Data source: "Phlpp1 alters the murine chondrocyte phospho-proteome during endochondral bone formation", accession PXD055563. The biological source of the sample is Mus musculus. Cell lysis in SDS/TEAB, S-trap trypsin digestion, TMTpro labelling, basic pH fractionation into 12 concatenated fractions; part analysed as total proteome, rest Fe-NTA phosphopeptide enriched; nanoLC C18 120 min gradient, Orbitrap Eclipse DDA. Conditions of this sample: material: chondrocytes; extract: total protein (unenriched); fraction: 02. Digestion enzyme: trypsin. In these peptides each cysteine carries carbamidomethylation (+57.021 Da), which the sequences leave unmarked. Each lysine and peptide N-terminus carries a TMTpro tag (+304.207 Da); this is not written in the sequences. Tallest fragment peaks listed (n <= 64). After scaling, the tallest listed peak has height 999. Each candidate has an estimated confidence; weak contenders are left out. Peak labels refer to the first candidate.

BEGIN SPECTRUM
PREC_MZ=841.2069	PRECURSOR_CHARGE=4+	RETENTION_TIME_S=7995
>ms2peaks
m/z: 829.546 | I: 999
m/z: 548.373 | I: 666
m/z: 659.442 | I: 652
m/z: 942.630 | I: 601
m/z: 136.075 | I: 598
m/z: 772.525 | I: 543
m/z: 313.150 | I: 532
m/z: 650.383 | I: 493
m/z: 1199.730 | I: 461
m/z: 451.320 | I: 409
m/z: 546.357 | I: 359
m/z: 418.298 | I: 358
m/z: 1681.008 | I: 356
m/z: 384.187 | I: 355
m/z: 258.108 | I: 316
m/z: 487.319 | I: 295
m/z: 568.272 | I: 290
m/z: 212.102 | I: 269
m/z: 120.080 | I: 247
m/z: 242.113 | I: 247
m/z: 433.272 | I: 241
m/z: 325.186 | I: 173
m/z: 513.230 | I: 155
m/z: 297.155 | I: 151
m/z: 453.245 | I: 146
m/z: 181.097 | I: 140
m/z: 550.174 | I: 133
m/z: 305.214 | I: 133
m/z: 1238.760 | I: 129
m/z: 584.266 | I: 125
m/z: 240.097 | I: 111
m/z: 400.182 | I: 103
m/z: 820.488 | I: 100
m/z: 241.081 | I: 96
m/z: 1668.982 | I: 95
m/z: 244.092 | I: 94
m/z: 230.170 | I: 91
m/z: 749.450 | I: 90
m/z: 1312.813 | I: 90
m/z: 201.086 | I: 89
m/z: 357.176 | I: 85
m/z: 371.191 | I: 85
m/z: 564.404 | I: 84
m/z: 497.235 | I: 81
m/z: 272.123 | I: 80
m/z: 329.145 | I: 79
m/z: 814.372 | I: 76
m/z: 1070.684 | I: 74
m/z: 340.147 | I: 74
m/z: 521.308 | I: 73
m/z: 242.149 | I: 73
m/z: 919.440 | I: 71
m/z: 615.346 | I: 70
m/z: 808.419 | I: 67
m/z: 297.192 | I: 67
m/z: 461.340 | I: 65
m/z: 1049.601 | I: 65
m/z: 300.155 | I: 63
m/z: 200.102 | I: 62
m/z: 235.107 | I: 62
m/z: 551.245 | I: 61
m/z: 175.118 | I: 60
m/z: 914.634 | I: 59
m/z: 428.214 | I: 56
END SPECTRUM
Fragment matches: b1 at 433.27; b2 at 546.36; b3 at 659.44; b4 at 772.53; b5 at 829.55; b6 at 942.63; b7 at 1070.68; b8 at 1199.73; b9 at 1312.81; b12 at 1668.98; a6 at 914.63; int(AEA) at 272.12; int(PAQ) at 297.16; int(PNI) at 325.19; int(QAE) at 329.15; int(LNE) at 357.18; int(IQE) at 371.19; int(AQAE) at 400.18; int(GIQE) at 428.21; int(PNIQ) at 453.25; int(PAQAE) at 497.24; int(PNIQD) at 568.27; Imm-Y at 136.08; intact tag at 305.21
Proposed sequence: QILLGIQELLNEPNIQDPAQAEAYTIY [strong, 90%]
Modifications: only the fixed ones
Chemical formula: C146[13C]7H242N34[15N]2O48
Error: +6.2 ppm
Explained intensity: 47%
Source protein: SUMO-conjugating enzyme UBC9 (Ube2i, P63280)
Protein positions: 111-137
Taxon: Mus musculus
Measured neutral mass: 3360.798 Da
Specificity: one end was not made by the enzyme